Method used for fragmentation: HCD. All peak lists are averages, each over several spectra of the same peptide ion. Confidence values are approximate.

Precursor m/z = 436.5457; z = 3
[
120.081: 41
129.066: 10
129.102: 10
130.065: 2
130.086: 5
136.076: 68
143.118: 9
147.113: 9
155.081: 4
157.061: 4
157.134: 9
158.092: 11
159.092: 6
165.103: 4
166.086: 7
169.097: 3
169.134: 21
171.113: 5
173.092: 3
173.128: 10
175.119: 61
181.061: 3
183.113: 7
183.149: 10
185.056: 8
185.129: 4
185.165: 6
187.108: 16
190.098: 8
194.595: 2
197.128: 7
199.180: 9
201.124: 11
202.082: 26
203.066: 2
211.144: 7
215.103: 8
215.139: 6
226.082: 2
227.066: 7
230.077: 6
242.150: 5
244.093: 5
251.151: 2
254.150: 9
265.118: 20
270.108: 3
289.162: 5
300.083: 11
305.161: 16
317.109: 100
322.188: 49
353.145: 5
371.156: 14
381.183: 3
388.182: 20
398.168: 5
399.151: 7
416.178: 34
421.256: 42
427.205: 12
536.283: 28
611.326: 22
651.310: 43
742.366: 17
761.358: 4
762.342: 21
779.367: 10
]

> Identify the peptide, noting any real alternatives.
SNDVIQDDVFR (very strong)

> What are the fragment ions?
* 317.109 = b(3)
* 175.119 = y(1)
* 322.188 = y(2)
* 651.310 = y(5)
* 421.256 = y(3)
* 120.081 = immonium F
* 416.178 = b(4)
* 536.283 = y(4)
* 202.082 = b(2)
* 762.342 = y(6)-NH3
* 388.182 = a(4)
* 187.108 = internal-DV-CO
* 305.161 = y(2)-NH3
* 300.083 = b(3)-NH3
* 158.092 = y(1)-NH3
* 779.367 = y(6)
* 215.103 = internal-DV
* 185.056 = b(2)-NH3
* 399.151 = b(4)-NH3
* 230.077 = internal-ND
* 398.168 = b(4)-H2O
* 242.150 = internal-IQ
* 244.093 = internal-QD
* 761.358 = y(6)-H2O
* 381.183 = y(6)-H2O²⁺

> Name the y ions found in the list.
y1, y2, y3, y4, y5 and y6.

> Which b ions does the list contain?
b2, b3 and b4.

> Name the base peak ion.
mz=317.109; ion=b(3); description=the first 3 residues (SND), charge 1+

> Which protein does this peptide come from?
D-lactate dehydrogenase (ldhA, P52643), residues 272 to 282.